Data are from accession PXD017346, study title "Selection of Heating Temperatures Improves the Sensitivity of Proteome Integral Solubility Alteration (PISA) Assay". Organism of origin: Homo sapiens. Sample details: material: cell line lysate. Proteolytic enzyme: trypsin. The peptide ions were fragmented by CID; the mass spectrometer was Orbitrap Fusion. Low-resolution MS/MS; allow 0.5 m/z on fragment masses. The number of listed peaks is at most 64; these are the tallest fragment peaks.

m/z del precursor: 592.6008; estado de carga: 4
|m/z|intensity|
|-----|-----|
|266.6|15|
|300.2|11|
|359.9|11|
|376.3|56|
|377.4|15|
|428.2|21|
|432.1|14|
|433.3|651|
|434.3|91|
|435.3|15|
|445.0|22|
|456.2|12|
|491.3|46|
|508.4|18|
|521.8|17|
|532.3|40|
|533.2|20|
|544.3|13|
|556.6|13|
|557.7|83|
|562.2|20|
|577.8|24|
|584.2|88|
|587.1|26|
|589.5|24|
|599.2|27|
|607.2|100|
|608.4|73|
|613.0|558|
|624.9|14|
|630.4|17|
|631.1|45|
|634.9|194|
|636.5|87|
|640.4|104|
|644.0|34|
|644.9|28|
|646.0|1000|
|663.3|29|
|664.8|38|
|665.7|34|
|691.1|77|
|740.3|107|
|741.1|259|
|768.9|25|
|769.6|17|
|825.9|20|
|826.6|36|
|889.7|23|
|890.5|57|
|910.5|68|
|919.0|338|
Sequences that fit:
1. (tmt)-DFLLGEHLLLVGNQGVGK(tmt) | 99%
Formula: C103[13C]8H181N25[15N]2O29; Calculated monoisotopic mass: 2366.3728 Da; Precursor error: +0.6 ppm; Share of listed intensity explained: 29%; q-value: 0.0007; Protein's organism: Homo sapiens; Measured neutral mass: 2366.374 Da
Identified fragments: y1 = 376.3, y1 M+1 = 377.4, y2 = 433.3, y2 M+1 = 434.3, y3 = 532.3, b8++ = 577.8, y4 = 589.5, y10++ = 607.2, b9++ = 634.9, b10++ = 691.1, b11++ = 740.3, b12++ = 768.9